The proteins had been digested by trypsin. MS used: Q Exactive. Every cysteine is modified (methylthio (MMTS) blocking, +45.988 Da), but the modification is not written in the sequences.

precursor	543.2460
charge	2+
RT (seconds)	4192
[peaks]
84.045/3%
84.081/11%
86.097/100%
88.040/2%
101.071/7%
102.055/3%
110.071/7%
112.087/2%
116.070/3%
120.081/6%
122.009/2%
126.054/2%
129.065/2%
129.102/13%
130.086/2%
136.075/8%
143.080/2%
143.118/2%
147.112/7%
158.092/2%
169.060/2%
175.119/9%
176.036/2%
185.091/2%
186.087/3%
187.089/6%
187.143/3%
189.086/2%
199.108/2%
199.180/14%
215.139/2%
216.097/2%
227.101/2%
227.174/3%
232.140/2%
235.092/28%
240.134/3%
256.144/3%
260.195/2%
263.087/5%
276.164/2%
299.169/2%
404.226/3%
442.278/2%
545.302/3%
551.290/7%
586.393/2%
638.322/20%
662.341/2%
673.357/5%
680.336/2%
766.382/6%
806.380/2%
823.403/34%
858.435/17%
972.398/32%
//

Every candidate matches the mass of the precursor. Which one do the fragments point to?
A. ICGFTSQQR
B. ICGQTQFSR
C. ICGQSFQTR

Answer C: ICGQSFQTR. How many b and y ions does each candidate match? 5 for A, 6 for B and 9 for C.

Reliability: 0.99
Marked peaks: 84.045 imm. Q-NH3, 86.097 imm. L/I, 101.071 imm. Q, 112.087 imm. R-NH3, 120.081 imm. F, 158.092 y1-NH3, 175.119 y1, 186.087 int(GQ), 216.097 int(QS), 235.092 a2, 263.087 b2, 276.164 y2, 404.226 y3, 551.290 y4, 638.322 y5, 766.382 y6, 806.380 y7-NH3, 823.403 y7, 972.398 y8